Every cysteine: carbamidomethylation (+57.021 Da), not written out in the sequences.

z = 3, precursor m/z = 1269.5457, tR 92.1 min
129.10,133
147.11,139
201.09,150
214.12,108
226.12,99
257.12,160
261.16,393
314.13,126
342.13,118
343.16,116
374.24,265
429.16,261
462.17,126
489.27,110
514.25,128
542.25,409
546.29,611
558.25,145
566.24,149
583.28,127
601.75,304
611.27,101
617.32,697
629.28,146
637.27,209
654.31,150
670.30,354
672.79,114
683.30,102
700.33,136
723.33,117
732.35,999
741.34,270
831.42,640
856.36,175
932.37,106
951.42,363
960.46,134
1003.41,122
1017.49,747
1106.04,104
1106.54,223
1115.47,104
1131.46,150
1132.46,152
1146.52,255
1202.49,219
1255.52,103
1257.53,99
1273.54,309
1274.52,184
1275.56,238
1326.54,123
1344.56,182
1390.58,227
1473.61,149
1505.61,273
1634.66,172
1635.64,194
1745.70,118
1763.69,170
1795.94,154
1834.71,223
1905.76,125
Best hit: SPEDIQADM(+15.99)QAAAEGSVNAAAEEDDEEGEVDAGDLNK 90%
Formula: C151H236N42O71S; Calculated monoisotopic mass: 3805.5868 Da; Precursor mass error: +7.5 ppm; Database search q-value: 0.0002; Precursor neutral mass: 3805.615 Da
Peak assignments: 147.11 [y1], 261.16 [y2], 374.24 [y3], 489.27 [y4], 546.29 [y5], 617.32 [y6], 732.35 [y7], 831.42 [y8], 960.46 [y9], 1017.49 [y10], 1146.52 [y11], 1275.56 [y12], 1390.58 [y13], 1505.61 [y14], 1634.66 [y15], 1763.69 [y16], 1905.76 [y18], 314.13 [b3], 429.16 [b4], 542.25 [b5], 670.30 [b6], 741.34 [b7], 856.36 [b8], 1003.41 [b9], 1131.46 [b10], 1202.49 [b11], 1273.54 [b12], 1344.56 [b13], 1473.61 [b14], 129.10 [y1-H2O], 629.28 [y12-H2O(2+)], 1745.70 [y16-H2O], 723.33 [b7-H2O], 1255.52 [b12-H2O], 1326.54 [b13-H2O], 514.25 [a5], 201.09 [int(AE)], 214.12 [int(VN)], 257.12 [int(NAA)], 342.13 [int(PED)], 343.16 [int(DLN)], 462.17 [int(QADM(+15.99))], 654.31 [int(PEDIQA)], 1132.46 [b10 M+1]

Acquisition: The protein sample was treated with trypsin for digestion. Fragmented by HCD.